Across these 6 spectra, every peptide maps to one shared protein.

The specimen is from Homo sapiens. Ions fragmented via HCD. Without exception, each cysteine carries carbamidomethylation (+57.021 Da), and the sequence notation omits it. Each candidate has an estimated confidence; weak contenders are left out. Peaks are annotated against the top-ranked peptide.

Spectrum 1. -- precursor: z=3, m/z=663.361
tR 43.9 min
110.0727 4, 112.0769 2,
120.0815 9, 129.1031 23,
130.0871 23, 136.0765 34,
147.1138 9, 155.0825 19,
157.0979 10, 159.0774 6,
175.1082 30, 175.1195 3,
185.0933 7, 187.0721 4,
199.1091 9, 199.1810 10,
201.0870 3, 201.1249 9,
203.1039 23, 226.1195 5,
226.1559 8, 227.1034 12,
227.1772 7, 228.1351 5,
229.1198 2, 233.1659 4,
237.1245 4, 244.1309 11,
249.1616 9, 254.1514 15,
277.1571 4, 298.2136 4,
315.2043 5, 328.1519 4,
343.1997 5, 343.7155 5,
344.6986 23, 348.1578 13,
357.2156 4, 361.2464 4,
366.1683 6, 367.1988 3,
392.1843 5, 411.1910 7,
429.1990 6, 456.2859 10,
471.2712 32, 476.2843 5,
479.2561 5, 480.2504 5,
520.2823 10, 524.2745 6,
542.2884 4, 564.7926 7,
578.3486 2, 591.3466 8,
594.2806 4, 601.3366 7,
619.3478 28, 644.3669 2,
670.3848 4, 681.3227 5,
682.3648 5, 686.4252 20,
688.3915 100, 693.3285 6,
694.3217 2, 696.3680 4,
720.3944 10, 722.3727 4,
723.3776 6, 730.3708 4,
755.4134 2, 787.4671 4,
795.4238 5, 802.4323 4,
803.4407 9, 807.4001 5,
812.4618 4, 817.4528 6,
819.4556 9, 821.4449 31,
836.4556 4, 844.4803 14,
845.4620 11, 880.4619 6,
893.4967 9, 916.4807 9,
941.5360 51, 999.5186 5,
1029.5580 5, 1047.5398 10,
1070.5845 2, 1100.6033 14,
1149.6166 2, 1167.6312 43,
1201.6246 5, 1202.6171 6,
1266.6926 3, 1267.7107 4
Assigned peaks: 147.11 = y1, 361.25 = y3, 688.39 = y6, 344.70 = y6++, 787.47 = y7, 844.48 = y8, 941.54 = y9, 471.27 = y9++, 1070.58 = y10, 1167.63 = y11, 1266.69 = y12, 755.41 = y14++, 893.50 = y16++, 203.10 = b2, 366.17 = b3, 479.26 = b4, 594.28 = b5, 722.37 = b6, 821.44 = b7, 1047.54 = b9, 524.27 = b9++, 1201.62 = b11, 129.10 = y1-H2O, 130.09 = y1-NH3, 670.38 = y6-H2O, 1149.62 = y11-H2O, 185.09 = b2-H2O, 348.16 = b3-H2O, 803.44 = b7-H2O, 175.11 = a2, 155.08 = PG internal, 157.10 = GV internal, 199.11 = PT internal, 201.12 = LD-CO internal, 227.10 = PE internal, 229.12 = LD internal, 244.13 = DK internal, 249.16 = YL-CO internal, 254.15 = PGV internal, 277.16 = YL internal, 328.15 = PTE internal, 343.20 = DKV internal, 357.22 = LDK internal, 392.18 = YLD internal, 429.20 = PTET internal, 456.29 = LDKV internal, 480.25 = PEPGV internal, 520.28 = YLDK internal, 542.29 = PTETI internal, 136.08 = imm. Y
Possible sequences:
- TTYLDKVPEPGVPTETIK (99%)

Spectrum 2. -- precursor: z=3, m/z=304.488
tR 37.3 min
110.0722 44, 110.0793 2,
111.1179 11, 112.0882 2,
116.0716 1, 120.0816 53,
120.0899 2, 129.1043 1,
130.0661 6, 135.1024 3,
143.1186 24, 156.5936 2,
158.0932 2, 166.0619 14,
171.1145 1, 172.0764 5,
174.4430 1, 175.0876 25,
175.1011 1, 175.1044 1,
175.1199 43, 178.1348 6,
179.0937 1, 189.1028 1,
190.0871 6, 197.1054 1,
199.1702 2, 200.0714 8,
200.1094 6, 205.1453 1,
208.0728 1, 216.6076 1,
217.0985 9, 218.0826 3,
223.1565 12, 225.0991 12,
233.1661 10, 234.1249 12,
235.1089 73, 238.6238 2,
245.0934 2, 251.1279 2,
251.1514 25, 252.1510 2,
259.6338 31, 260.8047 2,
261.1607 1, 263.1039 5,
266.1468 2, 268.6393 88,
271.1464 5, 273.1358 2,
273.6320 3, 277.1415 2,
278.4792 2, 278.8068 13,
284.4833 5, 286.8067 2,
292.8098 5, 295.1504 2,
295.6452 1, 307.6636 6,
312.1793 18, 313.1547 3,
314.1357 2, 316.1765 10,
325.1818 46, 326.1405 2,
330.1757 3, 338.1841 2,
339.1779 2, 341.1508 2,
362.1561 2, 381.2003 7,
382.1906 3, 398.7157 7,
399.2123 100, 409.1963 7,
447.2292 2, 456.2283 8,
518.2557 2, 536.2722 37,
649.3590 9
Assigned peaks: 175.12 = y1, 312.18 = y2, 156.59 = y2++, 399.21 = y3, 200.11 = y3++, 536.27 = y4, 268.64 = y4++, 649.36 = y5, 325.18 = y5++, 398.72 = y6++, 266.15 = y6+++, 263.10 = b2, 158.09 = y1-NH3, 295.15 = y2-NH3, 381.20 = y3-H2O, 518.26 = y4-H2O, 259.63 = y4-H2O++, 316.18 = y5-H2O++, 245.09 = b2-H2O, 235.11 = a2, 456.23 = precursor++, 197.11 = HS-CO internal, 223.16 = LH-CO internal, 225.10 = HS internal, 233.17 = FL-CO internal, 251.15 = LH internal, 261.16 = FL internal, 338.18 = LHS internal, 362.16 = HSH internal, 110.07 = imm. H, 112.09 = imm. R-NH3, 120.08 = imm. F
Possible sequences:
- DFLHSHR (99%)

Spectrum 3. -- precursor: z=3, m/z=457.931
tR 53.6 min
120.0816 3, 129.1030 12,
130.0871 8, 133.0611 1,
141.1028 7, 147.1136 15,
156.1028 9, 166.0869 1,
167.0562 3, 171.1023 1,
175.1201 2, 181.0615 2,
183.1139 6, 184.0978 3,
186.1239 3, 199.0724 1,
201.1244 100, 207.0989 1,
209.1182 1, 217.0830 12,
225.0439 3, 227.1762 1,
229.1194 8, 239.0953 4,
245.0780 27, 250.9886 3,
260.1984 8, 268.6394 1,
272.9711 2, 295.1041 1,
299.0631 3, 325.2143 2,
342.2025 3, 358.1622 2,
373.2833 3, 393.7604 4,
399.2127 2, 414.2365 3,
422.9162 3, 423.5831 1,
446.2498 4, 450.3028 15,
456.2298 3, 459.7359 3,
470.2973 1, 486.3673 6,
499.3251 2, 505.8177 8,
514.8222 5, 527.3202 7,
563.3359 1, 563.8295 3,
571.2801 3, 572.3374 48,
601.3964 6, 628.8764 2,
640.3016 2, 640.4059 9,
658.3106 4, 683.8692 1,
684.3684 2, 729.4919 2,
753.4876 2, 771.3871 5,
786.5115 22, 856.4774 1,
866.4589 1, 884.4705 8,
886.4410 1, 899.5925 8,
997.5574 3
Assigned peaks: 147.11 = y1, 260.20 = y2, 373.28 = y3, 486.37 = y4, 601.40 = y5, 729.49 = y6, 786.51 = y7, 393.76 = y7++, 899.59 = y8, 450.30 = y8++, 514.82 = y9++, 572.34 = y10++, 628.88 = y11++, 229.12 = b2, 771.39 = b7, 129.10 = y1-H2O, 130.09 = y1-NH3, 505.82 = y9-H2O++, 563.34 = y10-H2O++, 563.83 = y10-NH3++, 201.12 = a2, 186.12 = GK internal, 217.08 = DE-CO internal, 227.18 = LL internal, 245.08 = DE internal, 342.20 = DLL internal, 358.16 = IDE internal, 414.24 = LGKD internal, 470.30 = KDLL internal
Possible sequences:
- DIDELGKDLLLK (99%)

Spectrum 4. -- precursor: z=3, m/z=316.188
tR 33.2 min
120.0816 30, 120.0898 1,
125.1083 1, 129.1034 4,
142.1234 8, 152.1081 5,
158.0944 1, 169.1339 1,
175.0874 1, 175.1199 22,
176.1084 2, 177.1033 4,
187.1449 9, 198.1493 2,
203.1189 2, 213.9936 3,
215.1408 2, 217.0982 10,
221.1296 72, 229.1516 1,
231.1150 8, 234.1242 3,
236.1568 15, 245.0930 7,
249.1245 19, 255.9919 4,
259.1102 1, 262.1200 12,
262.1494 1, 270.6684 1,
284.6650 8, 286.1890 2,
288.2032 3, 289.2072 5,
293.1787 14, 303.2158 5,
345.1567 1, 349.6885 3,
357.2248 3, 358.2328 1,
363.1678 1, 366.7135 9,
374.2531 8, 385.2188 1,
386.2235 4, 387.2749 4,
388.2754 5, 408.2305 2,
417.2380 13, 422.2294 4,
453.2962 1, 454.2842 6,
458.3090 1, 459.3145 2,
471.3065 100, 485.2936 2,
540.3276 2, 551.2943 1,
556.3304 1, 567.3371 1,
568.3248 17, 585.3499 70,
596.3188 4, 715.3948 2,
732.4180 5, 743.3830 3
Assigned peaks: 175.12 = y1, 303.22 = y2, 374.25 = y3, 471.31 = y4, 236.16 = y4++, 585.35 = y5, 293.18 = y5++, 732.42 = y6, 366.71 = y6++, 417.24 = y7++, 215.14 = b2, 158.09 = y1-NH3, 286.19 = y2-NH3, 357.22 = y3-NH3, 453.30 = y4-H2O, 454.28 = y4-NH3, 568.32 = y5-NH3, 284.67 = y5-NH3++, 715.39 = y6-NH3, 408.23 = y7-H2O++, 187.14 = a2, 221.13 = TF-CO internal, 231.12 = TF-H2O internal, 234.12 = FN-CO internal, 249.12 = TF internal, 262.12 = FN internal, 345.16 = TFN-H2O internal, 363.17 = TFN internal, 120.08 = imm. F
Possible sequences:
- LTFNPAKR (99%)

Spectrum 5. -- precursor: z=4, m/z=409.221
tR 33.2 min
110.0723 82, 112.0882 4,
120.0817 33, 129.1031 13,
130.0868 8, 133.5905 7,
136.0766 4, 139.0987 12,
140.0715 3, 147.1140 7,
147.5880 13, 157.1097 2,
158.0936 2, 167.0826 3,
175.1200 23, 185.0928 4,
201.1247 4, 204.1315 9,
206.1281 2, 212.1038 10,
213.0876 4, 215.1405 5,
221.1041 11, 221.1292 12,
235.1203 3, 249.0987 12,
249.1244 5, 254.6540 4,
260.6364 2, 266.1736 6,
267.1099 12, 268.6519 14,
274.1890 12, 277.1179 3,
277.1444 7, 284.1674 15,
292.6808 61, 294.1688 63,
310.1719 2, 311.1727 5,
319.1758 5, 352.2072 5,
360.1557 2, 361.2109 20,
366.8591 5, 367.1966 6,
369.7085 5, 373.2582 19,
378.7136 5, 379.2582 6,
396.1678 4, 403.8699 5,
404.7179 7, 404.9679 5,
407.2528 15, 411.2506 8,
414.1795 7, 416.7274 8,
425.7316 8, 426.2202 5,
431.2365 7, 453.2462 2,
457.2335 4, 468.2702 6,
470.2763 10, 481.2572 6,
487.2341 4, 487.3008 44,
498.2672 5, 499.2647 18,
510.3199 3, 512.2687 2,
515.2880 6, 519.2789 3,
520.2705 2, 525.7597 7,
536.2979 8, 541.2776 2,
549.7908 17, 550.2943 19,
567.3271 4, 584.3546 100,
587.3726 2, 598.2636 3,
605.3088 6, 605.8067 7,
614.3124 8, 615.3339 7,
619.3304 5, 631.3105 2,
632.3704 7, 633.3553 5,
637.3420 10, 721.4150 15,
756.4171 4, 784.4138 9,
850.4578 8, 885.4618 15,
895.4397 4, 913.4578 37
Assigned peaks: 175.12 = y1, 274.19 = y2, 373.26 = y3, 487.30 = y4, 584.35 = y5, 292.68 = y5++, 721.42 = y6, 361.21 = y6++, 850.46 = y7, 425.73 = y7++, 499.26 = y8++, 549.79 = y9++, 366.86 = y9+++, 614.31 = y10++, 294.17 = b2, 147.59 = b2++, 407.25 = b3, 204.13 = b3++, 536.30 = b4, 268.65 = b4++, 637.34 = b5, 319.18 = b5++, 784.41 = b6, 913.46 = b7, 457.23 = b7++, 525.76 = b8++, 631.31 = b10++, 157.11 = y1-H2O, 158.09 = y1-NH3, 470.28 = y4-NH3, 567.33 = y5-NH3, 284.17 = y5-NH3++, 416.73 = y7-H2O++, 541.28 = y9-NH3++, 605.31 = y10-H2O++, 277.14 = b2-NH3, 619.33 = b5-H2O, 310.17 = b5-H2O++, 895.44 = b7-H2O, 266.17 = a2, 379.26 = a3, 756.42 = a6, 885.46 = a7, 404.72 = precursor-H2O++++, 404.97 = precursor-NH3++++, 212.10 = PN internal, 221.13 = TF-CO internal, 235.12 = HP internal, 249.10 = EH-H2O internal, 249.12 = TF internal, 267.11 = EH internal, 277.12 = FE internal, 311.17 = PNV internal, 396.17 = FEH-H2O internal, 414.18 = FEH internal, 110.07 = imm. H, 112.09 = imm. R-NH3, 120.08 = imm. F, 367.20 = y9+++ 13C, 550.29 = y9++ 13C, 605.81 = y10-H2O++ 13C
Possible sequences:
- RHLETFEHPNVVR (99%)

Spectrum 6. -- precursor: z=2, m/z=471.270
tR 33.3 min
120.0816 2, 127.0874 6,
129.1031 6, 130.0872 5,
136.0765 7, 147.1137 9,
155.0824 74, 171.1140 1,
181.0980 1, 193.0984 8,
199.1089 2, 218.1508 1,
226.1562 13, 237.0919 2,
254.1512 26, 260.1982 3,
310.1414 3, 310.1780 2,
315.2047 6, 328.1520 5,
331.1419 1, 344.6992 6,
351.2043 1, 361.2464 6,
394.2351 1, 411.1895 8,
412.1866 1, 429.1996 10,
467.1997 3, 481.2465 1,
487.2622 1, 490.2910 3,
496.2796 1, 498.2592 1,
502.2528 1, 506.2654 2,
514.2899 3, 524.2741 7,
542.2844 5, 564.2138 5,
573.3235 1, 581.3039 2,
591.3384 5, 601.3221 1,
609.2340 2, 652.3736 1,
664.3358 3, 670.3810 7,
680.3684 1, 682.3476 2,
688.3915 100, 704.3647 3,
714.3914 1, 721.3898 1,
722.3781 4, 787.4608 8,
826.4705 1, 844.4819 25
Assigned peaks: 147.11 = y1, 260.20 = y2, 361.25 = y3, 490.29 = y4, 591.34 = y5, 688.39 = y6, 344.70 = y6++, 787.46 = y7, 394.24 = y7++, 844.48 = y8, 155.08 = b2, 254.15 = b3, 351.20 = b4, 682.35 = b7, 129.10 = y1-H2O, 130.09 = y1-NH3, 573.32 = y5-H2O, 670.38 = y6-H2O, 826.47 = y8-H2O, 664.34 = b7-H2O, 127.09 = a2, 226.16 = a3, 171.11 = PT-CO internal, 181.10 = PT-H2O internal, 199.11 = PT internal, 310.14 = PTE-H2O internal, 328.15 = PTE internal, 429.20 = PTET internal, 542.28 = PTETI internal
Possible sequences:
- PGVPTETIK (99%)

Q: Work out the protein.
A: Cyclin-dependent kinase 6 (CDK6, Q00534).

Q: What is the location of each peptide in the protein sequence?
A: RHLETFEHPNVVR (66-78), TTYLDKVPEPGVPTETIK (106-123), PGVPTETIK (115-123), DFLHSHR (134-140), DIDELGKDLLLK (268-279), LTFNPAKR (281-288).

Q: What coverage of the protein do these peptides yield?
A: The peptides cover 58 of the 326 residues, i.e. 18%.